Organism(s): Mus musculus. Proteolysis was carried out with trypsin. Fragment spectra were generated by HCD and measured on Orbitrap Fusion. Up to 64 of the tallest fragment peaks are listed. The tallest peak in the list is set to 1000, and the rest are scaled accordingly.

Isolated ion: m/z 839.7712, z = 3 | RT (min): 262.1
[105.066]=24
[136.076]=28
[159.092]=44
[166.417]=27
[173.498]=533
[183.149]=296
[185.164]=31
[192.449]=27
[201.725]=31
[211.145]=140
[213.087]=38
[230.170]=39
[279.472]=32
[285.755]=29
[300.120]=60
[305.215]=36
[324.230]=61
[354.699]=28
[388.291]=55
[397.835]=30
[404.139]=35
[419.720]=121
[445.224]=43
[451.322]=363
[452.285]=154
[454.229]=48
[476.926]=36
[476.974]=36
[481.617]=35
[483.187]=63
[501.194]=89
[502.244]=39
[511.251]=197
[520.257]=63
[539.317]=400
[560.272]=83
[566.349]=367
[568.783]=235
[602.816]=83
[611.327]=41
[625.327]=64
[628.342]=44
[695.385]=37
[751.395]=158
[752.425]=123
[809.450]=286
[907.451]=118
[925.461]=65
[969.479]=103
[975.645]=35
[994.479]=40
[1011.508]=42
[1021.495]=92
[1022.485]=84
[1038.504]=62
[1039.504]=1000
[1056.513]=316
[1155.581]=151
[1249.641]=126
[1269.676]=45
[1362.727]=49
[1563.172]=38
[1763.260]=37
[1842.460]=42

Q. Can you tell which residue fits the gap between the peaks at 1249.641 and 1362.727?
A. The two peaks differ by 113.086; this matches leucine or isoleucine (L/I), residue mass 113.084.

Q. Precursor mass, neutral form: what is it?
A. Taking the proton mass 1.00728 off the m/z and then multiplying by 3 gives 2516.292 Da.

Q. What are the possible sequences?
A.
#1 (+304.21)-FSPN(+0.98)SSNPIIVSC(+57.02)GWDK(+304.21) - 0.95

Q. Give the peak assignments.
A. 159.092 Imm-W, 183.149 internal PI-CO, 211.145 internal PI, 213.087 internal PN(+0.98), 300.120 internal SPN(+0.98), 305.215 tag ion, 324.230 internal PII, 404.139 internal C(+57.02)GW, 451.322 y(1), 452.285 b(1), 501.194 internal PN(+0.98)SSN, 539.317 b(2), 566.349 y(2), 751.395 b(4), 752.425 y(3), 809.450 y(4), 907.451 b(6)-H2O, 925.461 b(6), 969.479 y(5), 1011.508 a(7), 1021.495 b(7)-H2O, 1022.485 b(7)-NH3, 1038.504 y(6)-H2O, 1039.504 b(7), 1056.513 y(6), 1155.581 y(7), 1249.641 b(9), 1362.727 b(10)

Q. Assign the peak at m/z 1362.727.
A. For m/z 1362.727, the assignment is b(10): the first 10 residues (FSPNSSNPII), charge 1+.